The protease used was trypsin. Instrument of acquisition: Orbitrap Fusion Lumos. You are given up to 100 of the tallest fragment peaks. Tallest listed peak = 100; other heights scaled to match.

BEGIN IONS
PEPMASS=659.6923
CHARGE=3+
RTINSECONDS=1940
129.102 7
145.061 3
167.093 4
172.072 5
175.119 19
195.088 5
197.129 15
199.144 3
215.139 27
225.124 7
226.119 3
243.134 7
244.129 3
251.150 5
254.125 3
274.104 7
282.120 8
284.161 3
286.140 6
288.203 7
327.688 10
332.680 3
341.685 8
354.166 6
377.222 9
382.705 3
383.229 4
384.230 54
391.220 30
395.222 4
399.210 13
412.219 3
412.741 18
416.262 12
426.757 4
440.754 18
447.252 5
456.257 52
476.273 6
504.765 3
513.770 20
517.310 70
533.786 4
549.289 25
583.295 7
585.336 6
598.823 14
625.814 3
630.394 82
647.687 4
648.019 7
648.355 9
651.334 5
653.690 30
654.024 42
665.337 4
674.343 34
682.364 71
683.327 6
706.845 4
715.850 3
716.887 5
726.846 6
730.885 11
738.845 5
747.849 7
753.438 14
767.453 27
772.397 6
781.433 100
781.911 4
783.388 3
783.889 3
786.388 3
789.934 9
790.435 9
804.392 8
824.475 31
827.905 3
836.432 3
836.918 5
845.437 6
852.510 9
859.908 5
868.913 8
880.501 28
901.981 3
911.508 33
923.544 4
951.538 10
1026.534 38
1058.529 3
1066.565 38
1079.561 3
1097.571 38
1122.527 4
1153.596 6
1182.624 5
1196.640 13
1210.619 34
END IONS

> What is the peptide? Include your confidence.
1) GNARPSVVVADSGHLTQLR: 0.99

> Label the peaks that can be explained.
781.433 = b8, 630.394 = y5, 682.364 = b7, 517.310 = y4, 384.230 = y6^2+, 456.257 = y8^2+, 654.024 = parent-NH3^3+, 1097.571 = y10, 1066.565 = b11, 1026.534 = y9, 674.343 = b14^2+, 1210.619 = b13, 911.508 = y8, 824.475 = y7, 391.220 = b8^2+, 653.690 = parent-H2O^3+, 880.501 = b9, 215.139 = internal-LT, 767.453 = y6, 549.289 = y10^2+, 513.770 = y9^2+, 175.119 = y1, 412.741 = y7^2+, 440.754 = b9^2+, 197.129 = internal-LT-H2O, 598.823 = y11^2+, 753.438 = a8, 399.210 = b4, 1196.640 = y11, 416.262 = y3, 730.885 = b15^2+, 951.538 = b10, 790.435 = y15^2+ 13C, 648.355 = y12^2+, 789.934 = y15^2+, 852.510 = a9, 341.685 = b7^2+, 282.120 = internal-SGH, 288.203 = y2, 583.295 = b6, 274.104 = internal-ADS, 476.273 = b10^2+, 772.397 = b16-H2O^2+, 845.437 = b17^2+, 286.140 = internal-VAD, 1153.596 = b12, 447.252 = y8-H2O^2+, 836.918 = b17-NH3^2+, 251.150 = internal-HL, 1182.624 = a13, 172.072 = b2, 195.088 = internal-GH, 383.229 = internal-PSVV, 533.786 = b11^2+, 665.337 = b7-NH3, 167.093 = internal-GH-CO, 923.544 = a10, 382.705 = b8-NH3^2+, 284.161 = internal-PSV, 901.981 = b18^2+, 199.144 = internal-VV, 836.432 = b17-H2O^2+, 1079.561 = y10-H2O, 504.765 = y9-H2O^2+, 332.680 = b7-H2O^2+, 145.061 = internal-SG

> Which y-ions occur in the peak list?
y1, y2, y3, y4, y5, y6, y7, y8, y9, y10, y11, y12 and y15.

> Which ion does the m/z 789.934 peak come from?
mz=789.934; ion=y15^2+; description=the last 15 residues (PSVVVADSGHLTQLR), charge 2+

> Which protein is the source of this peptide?
Lipopolysaccharide export system permease protein LptF (lptF, P0AFA0), residues 181 to 199.

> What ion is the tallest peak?
m/z 781.433 corresponds to b8, i.e. the first 8 residues (GNARPSVV), charge 1+.